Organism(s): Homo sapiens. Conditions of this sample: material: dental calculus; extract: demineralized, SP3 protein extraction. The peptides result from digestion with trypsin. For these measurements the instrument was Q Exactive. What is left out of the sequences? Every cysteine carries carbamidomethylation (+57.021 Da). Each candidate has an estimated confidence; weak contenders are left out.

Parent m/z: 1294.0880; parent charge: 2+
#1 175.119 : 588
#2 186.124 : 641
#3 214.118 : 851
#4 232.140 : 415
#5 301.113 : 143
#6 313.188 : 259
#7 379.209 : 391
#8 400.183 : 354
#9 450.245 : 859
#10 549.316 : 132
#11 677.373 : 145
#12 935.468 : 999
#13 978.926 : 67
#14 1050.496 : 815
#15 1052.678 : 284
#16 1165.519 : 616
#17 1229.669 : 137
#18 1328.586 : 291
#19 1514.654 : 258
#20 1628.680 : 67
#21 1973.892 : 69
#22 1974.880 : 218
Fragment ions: y1 (175.119); y2 (232.140); y3 (379.209); y4 (450.245); y5 (549.316); y6 (677.373); y9 (935.468); y10 (1050.496); y11 (1165.519); y12 (1328.586); y13 (1514.654); y17 (1973.892); b2 (214.118); b3 (313.188); y17-NH3 2+ (978.926); a2 (186.124); int. DGQ (301.113); int. VDGQ (400.183); y17 M+1 (1974.880)
Rank 1: NVVDGQPFTNWYDN(+0.98)GSNQVAFGR with an M+1 precursor (85%); NVVDGQPFTN(+0.98)WYDN(+0.98)GSNQVAFGR (5%)
Elemental formula: C114H160N32O38 | Monoisotopic mass: 2585.1571 Da | Cleavages seen: 14 of 22 | Neutral mass: 2586.161 Da (M+1 peak) | Residues whose order the peaks leave open: N1-V2, D4-Q6, P7-N10, G15-N17